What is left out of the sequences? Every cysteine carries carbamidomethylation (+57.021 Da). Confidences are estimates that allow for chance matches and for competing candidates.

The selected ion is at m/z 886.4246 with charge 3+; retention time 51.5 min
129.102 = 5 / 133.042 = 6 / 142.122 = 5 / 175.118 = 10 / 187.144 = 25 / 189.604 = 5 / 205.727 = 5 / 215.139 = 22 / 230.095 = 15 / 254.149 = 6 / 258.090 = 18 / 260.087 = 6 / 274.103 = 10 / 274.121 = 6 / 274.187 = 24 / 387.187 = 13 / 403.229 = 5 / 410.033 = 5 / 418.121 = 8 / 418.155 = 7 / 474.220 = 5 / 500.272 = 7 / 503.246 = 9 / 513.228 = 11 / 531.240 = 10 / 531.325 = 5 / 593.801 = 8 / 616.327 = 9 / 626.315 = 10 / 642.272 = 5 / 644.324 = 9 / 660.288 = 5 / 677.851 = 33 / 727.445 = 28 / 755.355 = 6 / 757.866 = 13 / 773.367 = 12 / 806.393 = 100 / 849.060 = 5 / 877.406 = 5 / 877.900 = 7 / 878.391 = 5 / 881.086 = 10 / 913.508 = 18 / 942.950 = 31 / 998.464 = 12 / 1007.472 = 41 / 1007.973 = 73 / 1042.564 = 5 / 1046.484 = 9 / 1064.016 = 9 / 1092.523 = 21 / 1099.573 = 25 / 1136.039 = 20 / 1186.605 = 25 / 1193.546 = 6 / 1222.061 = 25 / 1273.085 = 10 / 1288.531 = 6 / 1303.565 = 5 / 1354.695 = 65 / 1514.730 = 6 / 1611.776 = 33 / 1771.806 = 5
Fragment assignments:
ion	m/z
imm(C(cam))	133.042
y1	175.118
a2	187.144
b2	215.139
int. CP-CO	230.095
b3-H2O	254.149
int. CP	258.090
int. GDS	260.087
int. TGD	274.103
int. LC	274.121
y2	274.187
b4	387.187
y3	403.229
int. CPC	418.121
b5	474.220
a6	503.246
b6-H2O	513.228
b6	531.240
y4	531.325
y11 2+	593.801
a7	616.327
b7-H2O	626.315
b7	644.324
y13 2+	677.851
y6	727.445
b8-H2O	755.355
y14 2+	757.866
b8	773.367
y15 2+	806.393
y16-H2O 2+	877.406
y16-NH3 2+	877.900
y8	913.508
y17 2+	942.950
y18-H2O 2+	998.464
y18 2+	1007.472
y18 2+ M+1	1007.973
b10	1046.484
y19 2+	1064.016
y20 2+	1092.523
y10	1099.573
y21 2+	1136.039
y11	1186.605
y22 2+	1193.546
y23 2+	1222.061
b12	1303.565
y13	1354.695
y14	1514.730
y15	1611.776
y16	1771.806
Best hit: LTGDSGIELCPCPASGEGEPVKEVR
Confidence: 99%
Modifications: only the fixed ones; Molecular formula: C110H181N31O41S2; Mass error: +1.8 ppm; Share of listed intensity explained: 91%; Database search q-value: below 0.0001; Protein: WW domain-binding protein 1 (WBP1, Q96G27); Neutral mass: 2656.252 Da; Order not shown by the fragments: L1-T2, P13-A14, G16-E17, G18-E19, P20-V21

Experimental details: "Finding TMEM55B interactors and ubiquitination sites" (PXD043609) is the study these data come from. Organism(s): Homo sapiens. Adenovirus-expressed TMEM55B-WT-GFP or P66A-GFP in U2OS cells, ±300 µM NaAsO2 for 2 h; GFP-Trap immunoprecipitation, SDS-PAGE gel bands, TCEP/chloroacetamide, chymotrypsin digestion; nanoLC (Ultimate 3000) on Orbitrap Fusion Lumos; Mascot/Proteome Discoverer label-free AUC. Sample details: strain: U2OS; material: cells; genotype: overexpression of TMEM55B-GFP; extract: GFP immunoprecipitation, gel bands. How were the spectra acquired? On Orbitrap Fusion Lumos, using HCD.